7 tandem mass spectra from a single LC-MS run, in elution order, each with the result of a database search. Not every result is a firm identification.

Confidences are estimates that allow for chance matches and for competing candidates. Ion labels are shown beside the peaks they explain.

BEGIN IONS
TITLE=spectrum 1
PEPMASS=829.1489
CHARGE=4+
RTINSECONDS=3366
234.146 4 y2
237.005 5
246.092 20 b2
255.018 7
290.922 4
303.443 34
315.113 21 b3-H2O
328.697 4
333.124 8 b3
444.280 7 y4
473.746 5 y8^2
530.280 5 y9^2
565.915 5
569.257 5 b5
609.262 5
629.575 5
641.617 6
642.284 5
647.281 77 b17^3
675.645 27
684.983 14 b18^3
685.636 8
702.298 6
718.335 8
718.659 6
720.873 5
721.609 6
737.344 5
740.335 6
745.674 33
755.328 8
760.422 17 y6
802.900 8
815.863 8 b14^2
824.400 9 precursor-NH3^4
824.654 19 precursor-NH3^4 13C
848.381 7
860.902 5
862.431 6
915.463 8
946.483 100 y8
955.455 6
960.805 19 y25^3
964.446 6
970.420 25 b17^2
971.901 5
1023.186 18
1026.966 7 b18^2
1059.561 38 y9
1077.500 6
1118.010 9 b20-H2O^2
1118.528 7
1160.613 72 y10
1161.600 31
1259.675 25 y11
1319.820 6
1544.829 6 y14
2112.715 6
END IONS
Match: NMSVHC[Carbamidomethyl]SPAFRDVEHGDIVTIGEC[Carbamidomethyl]RPLSK as its M+2 isotope
Chance of being right: 0.99
Elemental formula: C139H223N43O45S3
Calculated monoisotopic mass: 3310.5645 Da

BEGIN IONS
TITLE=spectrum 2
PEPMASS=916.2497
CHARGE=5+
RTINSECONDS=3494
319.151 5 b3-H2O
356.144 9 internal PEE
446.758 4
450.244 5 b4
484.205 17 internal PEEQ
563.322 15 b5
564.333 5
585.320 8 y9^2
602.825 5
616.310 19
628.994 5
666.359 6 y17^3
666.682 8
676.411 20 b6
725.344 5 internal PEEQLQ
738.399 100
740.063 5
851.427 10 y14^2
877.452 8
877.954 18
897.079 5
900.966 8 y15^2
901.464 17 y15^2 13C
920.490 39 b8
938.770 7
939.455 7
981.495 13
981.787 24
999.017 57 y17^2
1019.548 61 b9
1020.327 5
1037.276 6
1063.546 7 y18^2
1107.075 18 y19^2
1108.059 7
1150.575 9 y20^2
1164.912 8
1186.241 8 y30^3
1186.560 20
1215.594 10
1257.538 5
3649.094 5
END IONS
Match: HAQLLLEDVPEEQLQQQM[Oxidation]ESSEPVVTSQTDTRMNLRNHK as its M+2 isotope
Chance of being right: 0.55
Close rivals: HAQLLLEDVPEEQLQ[Deamidated]QQM[Oxidation]ESSEPVVTSQTDTRMNLRNHK as its M+1 isotope (prob. 0.10); HAQLLLEDVPEEQLQQ[Deamidated]QM[Oxidation]ESSEPVVTSQTDTRMNLRNHK as its M+1 isotope (prob. 0.10); HAQLLLEDVPEEQLQQQ[Deamidated]M[Oxidation]ESSEPVVTSQTDTRMNLRNHK as its M+1 isotope (prob. 0.10)
The extra dalton could be deamidation or an isotope peak.

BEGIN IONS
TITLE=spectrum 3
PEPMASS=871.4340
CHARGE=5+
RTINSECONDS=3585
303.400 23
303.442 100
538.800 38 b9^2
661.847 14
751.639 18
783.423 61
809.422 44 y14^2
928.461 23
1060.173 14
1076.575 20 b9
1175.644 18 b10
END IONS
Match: RHAQLLLEDVPEEQLQQQM[Oxidation]ESSEPVVTSQTDTRMNLR as its M+1 isotope
Chance of being right: 0.55

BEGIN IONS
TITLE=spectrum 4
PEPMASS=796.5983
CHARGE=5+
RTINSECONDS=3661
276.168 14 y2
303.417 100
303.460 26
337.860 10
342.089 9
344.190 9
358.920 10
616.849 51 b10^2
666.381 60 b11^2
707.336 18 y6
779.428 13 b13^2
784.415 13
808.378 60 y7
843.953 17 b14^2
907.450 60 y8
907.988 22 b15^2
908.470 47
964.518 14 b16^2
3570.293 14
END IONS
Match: RRHAQLLLEDVPEEQLQQQMESSEPVVTSQTDTR as its M+1 isotope
Chance of being right: 0.75

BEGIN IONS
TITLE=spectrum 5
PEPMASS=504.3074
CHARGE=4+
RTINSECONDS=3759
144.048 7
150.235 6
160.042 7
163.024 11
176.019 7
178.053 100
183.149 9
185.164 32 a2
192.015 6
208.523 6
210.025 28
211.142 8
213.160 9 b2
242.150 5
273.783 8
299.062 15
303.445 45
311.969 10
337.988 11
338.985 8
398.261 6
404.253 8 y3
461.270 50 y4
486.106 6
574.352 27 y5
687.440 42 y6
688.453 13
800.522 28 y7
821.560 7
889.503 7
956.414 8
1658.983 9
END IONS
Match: VLQYKLQ[Deamidated]EPLLLLGKEK as its M+1 isotope
Chance of being right: 0.45
Close rivals: VLQ[Deamidated]YKLQEPLLLLGKEK as its M+1 isotope (prob. 0.30); VLQYKLQEPLLLLGKEK as its M+2 isotope (prob. 0.10)
The extra dalton could be deamidation or an isotope peak.

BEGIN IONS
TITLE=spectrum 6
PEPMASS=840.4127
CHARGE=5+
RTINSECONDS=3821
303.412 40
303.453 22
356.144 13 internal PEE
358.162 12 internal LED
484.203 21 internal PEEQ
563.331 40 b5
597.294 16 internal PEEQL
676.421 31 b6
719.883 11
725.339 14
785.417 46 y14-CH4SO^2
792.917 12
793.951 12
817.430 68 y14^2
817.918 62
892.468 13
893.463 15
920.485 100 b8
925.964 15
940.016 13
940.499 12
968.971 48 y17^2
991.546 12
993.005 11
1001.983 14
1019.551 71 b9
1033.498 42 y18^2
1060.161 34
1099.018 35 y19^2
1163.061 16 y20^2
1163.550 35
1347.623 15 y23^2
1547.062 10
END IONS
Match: HAQLLLEDVPEEQLQQQMESSEPVVTSQTDTRM[Oxidation]NLR as its M+2 isotope
Chance of being right: 0.85
Elemental formula: C174H287N51O65S2
Calculated monoisotopic mass: 4195.0162 Da

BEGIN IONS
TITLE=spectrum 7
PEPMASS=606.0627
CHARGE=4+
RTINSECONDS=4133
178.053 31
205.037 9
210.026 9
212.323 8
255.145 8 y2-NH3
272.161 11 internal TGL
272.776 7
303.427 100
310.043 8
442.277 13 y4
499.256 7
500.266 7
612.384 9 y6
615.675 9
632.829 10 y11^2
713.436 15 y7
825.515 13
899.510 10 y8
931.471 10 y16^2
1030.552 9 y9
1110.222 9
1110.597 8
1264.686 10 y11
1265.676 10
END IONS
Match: VSPFQALFHEPHMWTGLAVPR as its M+1 isotope
Chance of being right: 0.80
Close rivals: VSPFQ[Deamidated]ALFHEPHMWTGLAVPR (prob. 0.10)
The extra dalton could be deamidation or an isotope peak.

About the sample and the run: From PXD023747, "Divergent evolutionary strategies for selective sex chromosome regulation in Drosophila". In terms of species, the sample is from Drosophila virilis. The study asks how the dosage compensation complex selects X-chromosome binding sites in Drosophila virilis compared with D. melanogaster. FLAG-tagged virilis MSL2 was affinity-purified and its interacting proteins identified by label-free mass spectrometry against FLAG-only control pull-downs, with 4 biological replicates each. FLAG pull-down; on-bead trypsin digestion, reduction, alkylation, desalting; Ultimate 3000 nanoLC, 15 cm ReproSil C18-AQ column, 50-min acetonitrile gradient; Q Exactive HF, data-dependent top-10 acquisition, label-free. Recorded for this sample: treatment: FLAG pull-down of MSL2vir-FLAG; extract: anti-FLAG affinity purification, on-bead tryptic digest. Digestion was done with trypsin. Precursors were fragmented using HCD; instrument: Q Exactive HF.